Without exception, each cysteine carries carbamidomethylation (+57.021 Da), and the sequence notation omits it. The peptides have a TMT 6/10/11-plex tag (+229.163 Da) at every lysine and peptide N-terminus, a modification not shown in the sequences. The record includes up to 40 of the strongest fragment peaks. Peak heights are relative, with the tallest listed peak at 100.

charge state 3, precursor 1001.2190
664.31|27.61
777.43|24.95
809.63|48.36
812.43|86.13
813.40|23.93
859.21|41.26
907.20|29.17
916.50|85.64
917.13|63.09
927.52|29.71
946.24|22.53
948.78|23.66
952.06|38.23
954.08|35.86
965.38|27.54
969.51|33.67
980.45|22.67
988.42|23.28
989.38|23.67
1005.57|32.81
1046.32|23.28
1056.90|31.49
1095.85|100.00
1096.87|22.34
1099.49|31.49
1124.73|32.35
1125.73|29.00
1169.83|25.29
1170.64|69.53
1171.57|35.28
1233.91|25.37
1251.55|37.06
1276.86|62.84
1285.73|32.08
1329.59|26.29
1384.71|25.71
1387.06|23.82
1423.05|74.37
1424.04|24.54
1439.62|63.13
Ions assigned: 664.31 = b4 | 777.43 = b5 | 809.63 = b11^2 | 812.43 = y4 | 813.40 = y4+i | 859.21 = b12^2 | 907.20 = y12^2 | 916.50 = b13^2 | 927.52 = y5 | 952.06 = b14^2 | 980.45 = y6-18 | 1005.57 = b7 | 1056.90 = y15^2 | 1095.85 = b17^2 | 1099.49 = y7 | 1169.83 = y17^2 | 1170.64 = y8 | 1171.57 = y8+i | 1233.91 = b19^2 | 1251.55 = y18^2 | 1285.73 = y9 | 1329.59 = y20^2 | 1384.71 = y10
Top hit: DGVYILDLAAKVDATADYICK (99%)
Monoisotopic mass: 3000.6450 Da | Backbone bonds with an ion: 14 of 20 | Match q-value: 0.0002 | Protein: ATP-citrate synthase (Acly, P16638) | Position in protein: 210-230 | Stretches of unproven order: G2-V3, L8-A9, A10-K11, T15-A16, Y18-I19, C20-K21

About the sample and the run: The sample was obtained from Rattus norvegicus. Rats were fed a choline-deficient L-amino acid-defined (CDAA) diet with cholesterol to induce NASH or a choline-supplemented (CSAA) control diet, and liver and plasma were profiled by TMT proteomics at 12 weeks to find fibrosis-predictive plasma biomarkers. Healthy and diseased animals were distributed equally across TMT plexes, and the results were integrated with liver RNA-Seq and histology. For digestion, trypsin was used. Instrument: Orbitrap Fusion Lumos; fragmentation: CID. Expect fragment mass errors of up to 0.5 m/z.